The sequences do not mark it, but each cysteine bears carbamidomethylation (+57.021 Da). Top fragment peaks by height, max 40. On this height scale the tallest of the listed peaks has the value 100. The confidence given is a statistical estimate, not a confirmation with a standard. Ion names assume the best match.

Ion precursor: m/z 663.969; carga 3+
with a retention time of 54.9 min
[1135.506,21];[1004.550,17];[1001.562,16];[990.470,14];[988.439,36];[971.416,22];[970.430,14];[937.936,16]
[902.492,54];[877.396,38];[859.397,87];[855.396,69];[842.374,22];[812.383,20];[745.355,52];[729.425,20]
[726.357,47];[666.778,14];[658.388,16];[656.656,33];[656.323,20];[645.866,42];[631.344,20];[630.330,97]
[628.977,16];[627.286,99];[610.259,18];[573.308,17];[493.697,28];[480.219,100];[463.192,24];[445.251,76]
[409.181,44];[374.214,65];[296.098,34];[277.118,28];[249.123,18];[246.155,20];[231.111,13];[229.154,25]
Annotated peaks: y2+ 246.155, int. EF-CO 249.123, int. EF 277.118, b2+ 296.098, y4+ 374.214, b3+ 409.181, y5+ 445.251, b4+ 480.219, y6+ 573.308, b5+ 627.286, y7+ 630.330, b6+ 726.357, y8+ 745.355, y9-NH3+ 842.374, b7+ 855.396, y9+ 859.397, y10-H2O+ 970.430, y10-NH3+ 971.416, y10+ 988.439, y11+ 1135.506
ID: [+43.0058]-HDIAFVEFENDGQAGAAR, probability 99%
Modified residues: carbamylation on the N-terminus
Chemical formula: C85H124N26O30
Theoretical neutral mass: 1988.8977 Da
Intensity explained: 68%
Bonds covered: 14 of 17
From protein: U2 small nuclear ribonucleoprotein B'' (SNRPB2, P08579)
Order taken from the database: H1-D2, G15-A16, A17-R18

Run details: Source species: Homo sapiens. Conditions of this sample: strain: BT-474; material: cultured breast cancer cells; extract: full proteome, hydrophilic strong anion exchange fractionation; fraction: 19. The digestion used trypsin. MS2 fragmentation method: HCD.